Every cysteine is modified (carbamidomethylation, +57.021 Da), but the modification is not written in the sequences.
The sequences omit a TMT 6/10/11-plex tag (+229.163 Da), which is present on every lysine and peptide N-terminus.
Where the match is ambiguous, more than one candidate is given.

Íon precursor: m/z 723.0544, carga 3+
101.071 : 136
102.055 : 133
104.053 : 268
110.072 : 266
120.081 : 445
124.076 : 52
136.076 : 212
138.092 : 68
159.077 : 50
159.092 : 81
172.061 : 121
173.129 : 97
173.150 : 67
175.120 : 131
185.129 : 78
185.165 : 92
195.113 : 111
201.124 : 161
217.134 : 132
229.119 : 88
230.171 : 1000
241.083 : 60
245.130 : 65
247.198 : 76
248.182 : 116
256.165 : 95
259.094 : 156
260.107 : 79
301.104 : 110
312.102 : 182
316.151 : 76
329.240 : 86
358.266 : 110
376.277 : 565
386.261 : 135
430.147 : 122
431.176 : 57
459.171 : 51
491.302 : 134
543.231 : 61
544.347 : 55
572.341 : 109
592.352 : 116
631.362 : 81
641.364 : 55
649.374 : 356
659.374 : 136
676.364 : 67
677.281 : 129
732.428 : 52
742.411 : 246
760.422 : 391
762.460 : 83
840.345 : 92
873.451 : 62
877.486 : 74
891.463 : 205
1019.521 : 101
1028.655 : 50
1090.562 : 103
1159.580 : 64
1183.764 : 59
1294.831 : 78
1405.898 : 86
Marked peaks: y1 +K (376.277), y2 +D (491.302), y3 +T (592.352), y4 +G (649.374), y5 +L (762.460), y6 +D (877.486), b1 +V (329.240), b2 +G (386.261), b3 +W (572.341), b4 +S (659.374), b5 +T (760.422), b6 +M (891.463), b7 +Q (1019.521), b8 +A (1090.562), y4-H2O (631.362), b4-H2O (641.364), b5-H2O (742.411), b6-H2O (873.451), b9-H2O (1159.580), a2 (358.266), a3 (544.347), a5 (732.428), internal AS (159.077), internal SL-CO (173.129), internal SL (201.124), internal LD (229.119), internal MQ (260.107), internal SLD (316.151), Imm-Q (101.071), Imm-M (104.053), Imm-W (159.092), tag ion (230.171)
Top candidate: VGWSTMQASLDLGTDK - 99%
Mods: only the fixed ones
Formula: C89[13C]8H157N21[15N]2O30S
Theoretical neutral mass: 2166.1396 Da
Precursor mass error: +0.8 ppm
Bonds covered: 14 of 15
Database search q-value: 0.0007
Source protein: ATP-dependent RNA helicase DDX1 (DDX1, Q92499)
Location: 147-162
Organism: Homo sapiens
Neutral mass: 2166.141 Da
Residues the ladder does not order: S9-L10

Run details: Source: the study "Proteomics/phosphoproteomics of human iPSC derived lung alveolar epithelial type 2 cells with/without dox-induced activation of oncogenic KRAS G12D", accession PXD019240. The sample derives from Homo sapiens. Sample conditions: strain: iPSC line with NKX2-1 GFP and SFTPC tdTomato reporters; material: iPSC-derived alveolar epithelial type 2 cells; genotype: doxycycline-inducible KRAS G12D in AAVS1; extract: whole proteome; tmt mix: doxycycline vs vehicle. Digestion: trypsin. Instrument of acquisition: Q Exactive HF-X. Charge deconvolution was applied to those fragments whose charge was readable.